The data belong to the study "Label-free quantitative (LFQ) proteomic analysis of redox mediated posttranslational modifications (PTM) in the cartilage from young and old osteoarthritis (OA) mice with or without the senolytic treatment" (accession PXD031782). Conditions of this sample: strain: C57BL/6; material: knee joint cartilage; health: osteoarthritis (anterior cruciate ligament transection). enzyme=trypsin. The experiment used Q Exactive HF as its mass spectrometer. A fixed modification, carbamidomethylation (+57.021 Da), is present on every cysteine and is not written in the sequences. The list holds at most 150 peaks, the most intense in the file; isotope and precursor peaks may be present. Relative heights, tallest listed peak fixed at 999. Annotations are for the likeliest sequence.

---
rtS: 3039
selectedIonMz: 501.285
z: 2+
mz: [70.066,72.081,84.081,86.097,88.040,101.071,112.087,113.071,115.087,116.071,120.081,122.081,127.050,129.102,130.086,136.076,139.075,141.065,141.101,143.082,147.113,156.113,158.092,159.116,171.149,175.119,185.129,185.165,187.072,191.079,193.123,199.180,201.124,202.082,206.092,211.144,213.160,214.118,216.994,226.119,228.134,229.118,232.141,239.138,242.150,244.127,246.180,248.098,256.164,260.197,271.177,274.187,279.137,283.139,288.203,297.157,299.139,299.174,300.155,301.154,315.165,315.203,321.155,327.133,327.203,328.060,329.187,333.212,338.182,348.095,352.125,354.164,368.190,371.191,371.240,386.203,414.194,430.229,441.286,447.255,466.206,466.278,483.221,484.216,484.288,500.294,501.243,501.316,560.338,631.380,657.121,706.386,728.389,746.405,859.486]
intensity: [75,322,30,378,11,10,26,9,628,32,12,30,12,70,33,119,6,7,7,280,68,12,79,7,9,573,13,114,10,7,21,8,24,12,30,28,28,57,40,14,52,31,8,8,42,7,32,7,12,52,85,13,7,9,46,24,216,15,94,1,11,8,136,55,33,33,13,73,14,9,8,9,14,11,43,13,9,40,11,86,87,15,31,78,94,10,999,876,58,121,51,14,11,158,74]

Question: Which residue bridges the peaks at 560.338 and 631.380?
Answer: The separation is 71.042, consistent with alanine (A) at residue mass 71.037.

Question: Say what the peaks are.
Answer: y1 (147.11) | y2 (246.18) | y3 (333.21) | y4 (447.26) | y5 (560.34) | y6 (631.38) | y7 (746.41) | y8 (859.49) | b1 (143.08) | b2 (256.16) | b3 (371.19) | y1-H2O (129.10) | y1-NH3 (130.09) | y3-H2O (315.20) | y4-NH3 (430.23) | y7-H2O (728.39) | a1 (115.09) | internal AL (185.13) | internal DA (187.07) | internal LD-CO (201.12) | internal NS (202.08) | internal LN (228.13) | internal LD (229.12) | internal LNS-H2O (297.16) | internal LDA (300.16) | internal LNS (315.17) | internal ALNS (386.20) | imm. V (72.08) | imm. K-NH3 (84.08) | imm. L/I (86.10) | imm. D (88.04)

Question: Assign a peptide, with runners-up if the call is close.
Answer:
* [Carbamyl]-VLDALNSVK | high

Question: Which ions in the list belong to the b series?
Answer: b1, b2 and b3.